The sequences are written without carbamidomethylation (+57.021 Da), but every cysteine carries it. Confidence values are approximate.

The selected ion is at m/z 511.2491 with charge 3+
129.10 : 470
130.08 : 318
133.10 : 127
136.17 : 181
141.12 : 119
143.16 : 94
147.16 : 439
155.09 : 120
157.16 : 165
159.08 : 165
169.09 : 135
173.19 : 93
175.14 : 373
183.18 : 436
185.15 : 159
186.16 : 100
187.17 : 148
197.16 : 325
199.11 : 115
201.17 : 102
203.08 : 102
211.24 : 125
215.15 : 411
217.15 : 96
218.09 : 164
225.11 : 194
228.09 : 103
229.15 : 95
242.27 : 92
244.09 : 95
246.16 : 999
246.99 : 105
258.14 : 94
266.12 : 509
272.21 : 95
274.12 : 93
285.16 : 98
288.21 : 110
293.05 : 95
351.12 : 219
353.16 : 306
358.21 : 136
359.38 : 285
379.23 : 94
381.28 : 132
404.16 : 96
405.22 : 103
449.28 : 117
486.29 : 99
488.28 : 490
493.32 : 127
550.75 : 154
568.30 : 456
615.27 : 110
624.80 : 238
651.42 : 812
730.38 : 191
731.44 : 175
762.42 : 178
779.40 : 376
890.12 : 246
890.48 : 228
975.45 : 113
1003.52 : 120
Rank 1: EGPLCDETLRDVK (firm, 99%)
Modified residues: only the fixed ones | Mass error: -6.1 ppm | Cleavages seen: 6 of 12 | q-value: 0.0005 | Species: Prymnesium parvum
Interpreted peaks: 246.16 (y2); 266.12 (b3-H2O); 488.28 (y8++); 129.10 (y1-H2O); 568.30 (y9++); 147.16 (y1); 624.80 (y10++); 159.08 (a2); 187.17 (b2); 169.09 (b2-H2O); 975.45 (y8); 228.09 (y2-H2O); 379.23 (b4-H2O or y9+++)

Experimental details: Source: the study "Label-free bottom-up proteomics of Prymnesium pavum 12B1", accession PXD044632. Organism: Prymnesium parvum. Experimental condition: strain: 12B1; material: lyophilized cell pellet; extract: tryptic peptides (urea/SDS lysate). Cleaved with trypsin. Fragmentation: HCD; instrument: Orbitrap Fusion. MS2 resolution: low (0.5 m/z tolerance).